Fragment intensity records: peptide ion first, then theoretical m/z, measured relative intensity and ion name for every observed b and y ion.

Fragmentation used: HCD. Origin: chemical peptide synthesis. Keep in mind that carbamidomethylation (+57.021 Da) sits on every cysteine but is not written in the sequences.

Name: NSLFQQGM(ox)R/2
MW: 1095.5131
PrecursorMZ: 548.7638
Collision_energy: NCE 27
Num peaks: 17
175.119 5 y1
202.082 36 b2
315.166 56 b3
318.150 4 y5^2
322.154 3 y2
379.176 25 y3
391.684 14 y6^2
448.226 15 y7^2
462.235 8 b4
491.742 10 y8^2
507.234 33 y4
590.293 2 b5
635.293 58 y5
718.352 28 b6
782.361 100 y6
895.445 27 y7
982.477 2 y8

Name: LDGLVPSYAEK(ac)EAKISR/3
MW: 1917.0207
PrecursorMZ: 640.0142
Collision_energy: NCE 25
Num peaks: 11
229.118 4 b2
286.140 6 b3
399.224 5 b4
498.292 6 b5
618.833 2 y10^2
662.349 2 y11^2
710.875 100 y12^2
760.409 25 y13^2
816.951 2 y14^2
845.462 18 y15^2
902.976 9 y16^2

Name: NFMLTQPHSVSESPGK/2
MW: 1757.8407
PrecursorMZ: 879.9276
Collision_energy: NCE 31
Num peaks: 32
147.113 7 y1
204.134 11 y2
262.119 71 b2
301.187 56 y3
388.219 20 y4
393.159 85 b3
464.230 5 y9^2
506.243 13 b4
512.757 9 y10^2
517.262 4 y5
576.786 1 y11^2
604.294 19 y6
607.291 7 b5
627.310 5 y12^2
683.852 7 y13^2
703.362 9 y7
735.349 3 b6
749.372 10 y14^2
790.394 18 y8
822.906 3 y15^2
927.453 15 y9
969.461 2 b8
1024.506 100 y10
1056.493 3 b9
1152.564 7 y11
1155.562 2 b10
1242.594 1 b11
1253.612 33 y12
1366.696 18 y13
1371.636 3 b12
1458.668 6 b13
1497.737 9 y14

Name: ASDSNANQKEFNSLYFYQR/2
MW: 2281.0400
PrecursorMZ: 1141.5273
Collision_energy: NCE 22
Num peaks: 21
175.119 8 y1
303.178 8 y2
466.241 14 y3
613.309 19 y4
776.373 24 y5
788.317 10 b8
889.457 8 y6
904.442 7 y14^2
916.412 7 b9
976.489 9 y7
1004.979 100 y16^2
1045.454 19 b10
1062.493 15 y17^2
1192.523 11 b11
1237.600 23 y9
1366.643 32 y10
1494.738 14 y11
1506.682 10 b14
1622.796 10 y12
1669.745 7 b15
1816.814 7 b16

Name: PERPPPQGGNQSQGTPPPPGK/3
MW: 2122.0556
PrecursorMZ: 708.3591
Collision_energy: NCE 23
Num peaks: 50
147.113 3 y1
204.134 2 y2
227.103 4 b2
296.676 8 y6^2
301.187 22 y3
337.685 1 b6^2
383.204 42 b3
398.240 25 y4
401.714 6 b7^2
430.225 2 b8^2
439.740 3 y9^2
458.735 3 b9^2
480.257 1 b4
483.256 3 y10^2
495.293 17 y5
515.757 8 b10^2
547.285 4 y11^2
577.309 2 b5
579.786 58 b11^2
592.345 100 y6
604.307 2 y12^2
623.302 36 b12^2
632.818 2 y13^2
661.328 4 y14^2
687.331 53 b13^2
693.393 10 y7
715.842 17 b14^2
750.414 42 y8
766.366 100 b15^2
773.884 3 y16^2
802.421 11 b7
814.892 9 b16^2
822.410 3 y17^2
859.442 3 b8
863.419 19 b17^2
870.937 46 y18^2
878.473 14 y9
911.945 13 b18^2
916.464 4 b9
948.987 8 y19^2
960.472 2 b19^2
965.505 24 y10
988.982 3 b20^2
1013.509 2 y20^2
1030.506 7 b10
1093.564 3 y11
1158.565 4 b11
1245.597 2 b12
1321.650 2 y14
1531.725 1 b15

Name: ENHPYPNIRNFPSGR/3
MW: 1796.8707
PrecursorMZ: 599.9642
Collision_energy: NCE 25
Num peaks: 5
381.152 17 b3
579.312 7 y10^2
660.844 5 y11^2
709.370 100 y12^2
777.900 5 y13^2

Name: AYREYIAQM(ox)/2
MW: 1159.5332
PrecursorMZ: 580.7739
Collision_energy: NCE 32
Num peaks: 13
166.053 100 y1
235.108 1 b2
294.112 14 y2
342.161 1 b5^2
365.149 11 y3
391.209 10 b3
478.233 2 y4
520.251 11 b4
683.315 45 b5
796.399 71 b6
867.436 71 b7
926.440 2 y7
995.495 45 b8

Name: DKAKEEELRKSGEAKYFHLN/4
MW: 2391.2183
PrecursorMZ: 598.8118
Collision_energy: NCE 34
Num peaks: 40
133.061 100 y1
244.129 64 b2
246.145 56 y2
315.166 44 b3
347.171 7 y5^2
351.177 1 b6^2
383.204 41 y3
411.219 11 y6^2
443.261 8 b4
446.737 35 y7^2
500.927 5 b13^3
521.619 20 y13^3
524.606 8 b14^3
530.272 25 y4
550.291 9 b9^2
564.634 3 y14^3
567.304 27 b15^3
572.304 8 b5
607.648 3 y15^3
621.658 7 b16^3
647.333 11 y11^2
650.662 8 y16^3
670.681 3 b17^3
686.365 4 b12^2
693.360 57 y17^3
701.346 11 b6
716.367 76 b18^3
717.039 81 y18^3
725.383 4 y12^2
750.886 31 b13^2
754.062 7 b19^3
781.926 3 y13^2
786.405 13 b14^2
821.430 8 y6
830.389 8 b7
850.452 7 b15^2
892.468 4 y7
910.968 5 y15^2
975.489 12 y16^2
1005.518 3 b17^2

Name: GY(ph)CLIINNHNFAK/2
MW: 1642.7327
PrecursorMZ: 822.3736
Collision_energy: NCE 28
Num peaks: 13
147.113 11 y1
218.150 7 y2
301.058 9 b2
461.089 72 b3
574.173 55 b4
616.320 8 y5
672.348 13 y11^2
687.257 41 b5
730.363 8 y6
800.341 13 b6
844.406 61 y7
957.490 100 y8
1070.574 46 y9

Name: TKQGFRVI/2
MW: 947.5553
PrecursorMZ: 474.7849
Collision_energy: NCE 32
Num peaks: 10
132.102 2 y1
230.150 19 b2
358.208 8 b3
359.703 2 b6^2
387.271 2 y3
424.261 10 y7^2
534.340 3 y4
591.361 43 y5
719.420 100 y6
847.515 1 y7

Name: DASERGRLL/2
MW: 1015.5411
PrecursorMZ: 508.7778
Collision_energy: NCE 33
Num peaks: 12
132.102 4 y1
187.071 9 b2
245.186 3 y2
274.103 2 b3
307.708 13 y5^2
372.230 2 y6^2
386.688 15 b7^2
415.746 3 y7^2
443.230 4 b8^2
451.264 100 y8^2
458.309 8 y4
559.247 2 b5

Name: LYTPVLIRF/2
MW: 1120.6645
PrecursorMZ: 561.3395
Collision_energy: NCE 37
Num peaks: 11
166.086 2 y1
277.155 31 b2
322.187 5 y2
372.742 17 y6^2
378.202 5 b3
435.271 11 y3
548.355 41 y4
647.424 33 y5
744.477 100 y6
845.524 39 y7
1008.588 9 y8

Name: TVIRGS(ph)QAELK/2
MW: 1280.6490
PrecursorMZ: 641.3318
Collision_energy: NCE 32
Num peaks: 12
147.113 81 y1
201.123 20 b2
260.197 100 y2
389.239 11 y3
460.277 10 y4
470.309 10 b4
527.330 6 b5
541.274 7 y9^2
588.335 9 y5
893.424 18 b8
1022.467 71 b9
1135.551 21 b10

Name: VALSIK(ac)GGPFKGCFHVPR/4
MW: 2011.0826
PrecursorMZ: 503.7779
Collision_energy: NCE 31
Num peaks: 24
171.113 34 b2
175.119 6 y1
272.172 19 y2
284.197 7 b3
371.240 12 y3
436.713 2 y7^2
453.564 3 y12^3
500.761 7 y8^2
508.299 6 y4
510.266 50 y13^3
547.957 20 b15^3
574.295 2 y9^2
576.972 26 y15^3
614.666 13 y16^3
622.821 12 y10^2
651.332 20 y11^2
655.367 3 y5
679.843 100 y12^2
764.896 79 y13^2
815.398 2 y6
821.438 18 y14^2
864.954 40 y15^2
872.420 21 y7
1000.515 3 y8